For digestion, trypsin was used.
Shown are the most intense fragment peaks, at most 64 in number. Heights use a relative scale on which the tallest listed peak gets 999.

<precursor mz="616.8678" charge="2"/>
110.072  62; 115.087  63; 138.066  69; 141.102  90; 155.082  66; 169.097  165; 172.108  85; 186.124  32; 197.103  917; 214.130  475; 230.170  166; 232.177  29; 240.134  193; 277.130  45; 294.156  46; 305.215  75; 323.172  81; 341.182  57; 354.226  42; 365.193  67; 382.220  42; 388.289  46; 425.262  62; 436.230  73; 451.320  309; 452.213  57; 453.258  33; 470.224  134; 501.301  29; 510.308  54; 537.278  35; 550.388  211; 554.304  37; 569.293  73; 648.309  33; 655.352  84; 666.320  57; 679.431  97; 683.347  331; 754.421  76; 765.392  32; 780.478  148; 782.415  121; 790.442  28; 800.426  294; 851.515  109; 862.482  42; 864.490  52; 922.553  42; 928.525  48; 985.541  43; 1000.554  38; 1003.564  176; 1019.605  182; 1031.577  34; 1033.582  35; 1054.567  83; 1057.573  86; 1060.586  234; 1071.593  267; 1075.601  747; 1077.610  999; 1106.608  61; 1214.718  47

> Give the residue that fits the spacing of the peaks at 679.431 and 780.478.
The peaks are 101.047 apart, matching threonine (T) with residue mass 101.048.

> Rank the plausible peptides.
  GRPAATEVK(+304.21) (0.99)

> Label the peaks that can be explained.
b2-NH3 197.103 | b2 214.130 | internal PAA 240.134 | b3-NH3 294.156 | whole tag 305.215 | internal PAAT 341.182 | a4 354.226 | b4-NH3 365.193 | b4 382.220 | a5 425.262 | b5-NH3 436.230 | y1 451.320 | b5 453.258 | internal PAATE 470.224 | y7-H2O^2+ 501.301 | y7^2+ 510.308 | b6-NH3 537.278 | y2 550.388 | b6 554.304 | internal PAATEV 569.293 | a7 655.352 | b7-NH3 666.320 | y3 679.431 | b7 683.347 | a8 754.421 | b8-NH3 765.392 | y4 780.478 | b8 782.415 | y5 851.515 | y6 922.553 | y7 1019.605